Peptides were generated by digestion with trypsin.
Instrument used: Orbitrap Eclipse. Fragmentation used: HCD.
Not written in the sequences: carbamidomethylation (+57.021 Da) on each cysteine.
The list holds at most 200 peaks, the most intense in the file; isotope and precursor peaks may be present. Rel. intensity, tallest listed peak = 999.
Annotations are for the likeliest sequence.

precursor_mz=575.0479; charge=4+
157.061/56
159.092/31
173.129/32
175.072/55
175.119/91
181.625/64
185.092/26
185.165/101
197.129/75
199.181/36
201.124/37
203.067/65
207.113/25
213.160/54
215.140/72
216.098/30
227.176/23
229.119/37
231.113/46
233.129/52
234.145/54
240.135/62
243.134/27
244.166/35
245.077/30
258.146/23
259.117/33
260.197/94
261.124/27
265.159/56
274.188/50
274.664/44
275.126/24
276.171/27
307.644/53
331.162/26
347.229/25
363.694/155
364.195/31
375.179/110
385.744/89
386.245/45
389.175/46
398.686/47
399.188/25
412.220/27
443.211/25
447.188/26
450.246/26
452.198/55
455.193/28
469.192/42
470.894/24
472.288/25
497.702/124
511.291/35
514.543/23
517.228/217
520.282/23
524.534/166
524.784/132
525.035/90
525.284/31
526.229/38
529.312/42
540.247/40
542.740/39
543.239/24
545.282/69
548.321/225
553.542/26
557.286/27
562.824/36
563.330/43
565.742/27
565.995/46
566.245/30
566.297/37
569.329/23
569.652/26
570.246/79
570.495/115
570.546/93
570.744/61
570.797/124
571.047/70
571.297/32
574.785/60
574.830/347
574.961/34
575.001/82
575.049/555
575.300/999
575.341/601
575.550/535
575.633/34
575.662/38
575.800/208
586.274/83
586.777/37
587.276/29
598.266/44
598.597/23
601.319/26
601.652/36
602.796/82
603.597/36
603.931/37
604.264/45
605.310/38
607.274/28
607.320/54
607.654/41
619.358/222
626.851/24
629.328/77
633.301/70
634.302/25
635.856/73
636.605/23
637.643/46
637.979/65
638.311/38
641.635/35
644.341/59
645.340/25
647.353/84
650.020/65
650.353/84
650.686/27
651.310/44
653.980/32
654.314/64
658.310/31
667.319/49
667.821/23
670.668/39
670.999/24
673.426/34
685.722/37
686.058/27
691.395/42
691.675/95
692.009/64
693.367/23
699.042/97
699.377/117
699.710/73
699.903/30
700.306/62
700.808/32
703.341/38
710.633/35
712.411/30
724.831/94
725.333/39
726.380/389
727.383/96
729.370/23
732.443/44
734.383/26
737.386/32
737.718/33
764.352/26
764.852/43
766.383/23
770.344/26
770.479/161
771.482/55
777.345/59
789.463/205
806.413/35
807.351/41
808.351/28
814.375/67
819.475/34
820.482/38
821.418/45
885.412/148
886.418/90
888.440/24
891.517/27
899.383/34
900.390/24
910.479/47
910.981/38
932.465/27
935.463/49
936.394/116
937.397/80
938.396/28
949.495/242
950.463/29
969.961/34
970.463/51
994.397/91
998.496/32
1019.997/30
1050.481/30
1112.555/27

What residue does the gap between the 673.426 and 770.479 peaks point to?
gap=97.053; residue=proline (P); residue mass=97.053

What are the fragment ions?
a2 (175.072) | b2 (203.067) | y2 (260.197) | y7++ (385.744) | y7++ isotope (386.245) | y17++++ (524.534) | y17++++ isotope (524.784) | y17++++ 2nd isotope (525.035) | y17++++ 3rd isotope (525.284) | y10-NH3++ (562.824) | y10-NH3++ isotope (563.330) | b9-NH3++ (570.246) | parent-H2O++++ (570.546) | b9-NH3++ isotope (570.744) | parent-NH3++++ (570.797) | parent-NH3++++ isotope (571.047) | parent-NH3++++ 2nd isotope (571.297) | parent++++ (575.049) | parent++++ isotope (575.300) | parent++++ 2nd isotope (575.550) | parent++++ 3rd isotope (575.800) | b5 (607.274) | y15+++ (607.320) | y15+++ isotope (607.654) | y11-H2O++ (626.851) | y11++ (635.856) | y16+++ (650.020) | y16+++ isotope (650.353) | y16+++ 2nd isotope (650.686) | y6 (673.426) | y12-NH3++ (691.395) | y17+++ (699.042) | y17+++ isotope (699.377) | y17+++ 2nd isotope (699.710) | y12++ (699.903) | b11++ (700.306) | b11++ isotope (700.808) | y18+++ (737.386) | y18+++ isotope (737.718) | b12++ (764.352) | b12++ isotope (764.852) | b6 (770.344) | y7 (770.479) | y7 isotope (771.482) | b7 (899.383) | b7 isotope (900.390) | y15++ (910.479) | y15++ isotope (910.981) | b16++ (969.961) | b16++ isotope (970.463)

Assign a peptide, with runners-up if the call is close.
1. SDFKEYEKEQDKPSNLVLK, 99%
Likely interfering peptide: HHNQPYCGIAPYIR, charge 3, m/z 575.95; its peaks: y1 (175.119) | b2 (275.126) | b4 (517.228) | y4 (548.321) | y5 (619.358) | y6 (732.443) | b6 (777.345) | y7 (789.463) | y8 (949.495) | b8 (994.397) | y9 (1112.555)